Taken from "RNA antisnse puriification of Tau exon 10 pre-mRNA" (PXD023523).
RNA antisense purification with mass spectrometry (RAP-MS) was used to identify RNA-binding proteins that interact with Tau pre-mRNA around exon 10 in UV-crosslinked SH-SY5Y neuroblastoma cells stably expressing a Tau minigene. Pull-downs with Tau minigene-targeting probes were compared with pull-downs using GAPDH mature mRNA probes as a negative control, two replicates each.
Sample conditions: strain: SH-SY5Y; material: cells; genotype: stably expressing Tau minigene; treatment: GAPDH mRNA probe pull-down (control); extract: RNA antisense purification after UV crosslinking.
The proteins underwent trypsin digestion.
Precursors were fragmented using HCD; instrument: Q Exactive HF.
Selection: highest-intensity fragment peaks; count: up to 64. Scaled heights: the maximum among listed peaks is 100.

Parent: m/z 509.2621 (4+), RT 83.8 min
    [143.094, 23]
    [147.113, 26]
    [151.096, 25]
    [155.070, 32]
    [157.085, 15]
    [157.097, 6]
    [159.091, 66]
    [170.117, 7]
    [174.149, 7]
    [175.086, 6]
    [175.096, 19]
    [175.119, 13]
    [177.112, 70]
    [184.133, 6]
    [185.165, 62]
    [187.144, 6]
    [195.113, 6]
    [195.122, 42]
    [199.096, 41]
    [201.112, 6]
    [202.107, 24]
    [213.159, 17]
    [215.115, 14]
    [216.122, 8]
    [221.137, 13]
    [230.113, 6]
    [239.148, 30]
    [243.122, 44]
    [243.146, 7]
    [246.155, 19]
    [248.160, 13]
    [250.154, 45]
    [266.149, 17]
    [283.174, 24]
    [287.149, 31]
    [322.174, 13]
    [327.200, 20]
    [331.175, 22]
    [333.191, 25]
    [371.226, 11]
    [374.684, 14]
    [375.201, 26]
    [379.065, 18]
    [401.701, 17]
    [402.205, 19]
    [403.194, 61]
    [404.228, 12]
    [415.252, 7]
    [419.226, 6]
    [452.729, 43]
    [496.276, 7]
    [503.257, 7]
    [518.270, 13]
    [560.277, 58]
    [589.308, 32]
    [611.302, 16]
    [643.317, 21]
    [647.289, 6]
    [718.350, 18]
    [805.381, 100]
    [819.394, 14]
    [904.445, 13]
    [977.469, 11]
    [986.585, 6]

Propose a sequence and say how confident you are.
INTQWLLTSGTTEANAWK - 99%

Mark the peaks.
147.113 y1 +K; 333.191 y2 +W; 404.228 y3 +A; 518.270 y4 +N; 589.308 y5 +A; 718.350 y6 +E; 819.394 y7 +T; 977.469 y9 +GT; 643.317 b5; 159.091 imm. W

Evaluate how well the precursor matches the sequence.
Computed m/z 509.2627, giving -1.2 ppm error.

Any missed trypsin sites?
The peptide contains none.

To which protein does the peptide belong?
Streptavidin (P22629, Streptomyces avidinii), residues 128 to 145.

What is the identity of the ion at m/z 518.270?
m/z 518.270 is y4: the last 4 residues (NAWK), charge 1+.